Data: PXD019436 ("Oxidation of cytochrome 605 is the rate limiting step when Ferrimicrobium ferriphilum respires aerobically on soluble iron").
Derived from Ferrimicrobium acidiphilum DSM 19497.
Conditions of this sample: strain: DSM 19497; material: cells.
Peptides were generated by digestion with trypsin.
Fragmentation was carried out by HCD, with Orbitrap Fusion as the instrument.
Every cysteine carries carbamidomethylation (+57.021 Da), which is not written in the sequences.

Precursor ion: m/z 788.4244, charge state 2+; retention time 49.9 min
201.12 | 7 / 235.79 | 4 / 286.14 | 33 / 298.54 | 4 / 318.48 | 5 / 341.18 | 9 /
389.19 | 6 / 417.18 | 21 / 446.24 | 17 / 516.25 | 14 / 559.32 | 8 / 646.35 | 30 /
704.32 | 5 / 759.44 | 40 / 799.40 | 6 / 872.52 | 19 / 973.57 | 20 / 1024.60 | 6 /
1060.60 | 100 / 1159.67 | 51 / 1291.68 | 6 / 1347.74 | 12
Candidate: DLGMVSTLLSLGVDR - 99%
Elemental formula: C67H118N18O23S
Calculated mass: 1574.8338 Da
Error: +0.3 ppm
Backbone bonds with an ion: 10 of 14
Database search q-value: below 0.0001
From protein: 1-(5-phosphoribosyl)-5-[(5-phosphoribosylamino)methylideneamino] imidazole-4-carboxamide isomerase (priA2, A0A0D8FS38)
Protein positions: 88-102
Taxon: Ferrimicrobium acidiphilum
Measured neutral mass: 1574.834 Da
Residues whose order the peaks leave open: D1-L2, G12-R15
Peak annotations:
ion	m/z
a2	201.12
b3	286.14
a4	389.19
b4	417.18
y4	446.24
b5	516.25
y5	559.32
y6	646.35
y7	759.44
b8-H2O	799.40
y8	872.52
y9	973.57
y10	1060.60
y11	1159.67
y13	1347.74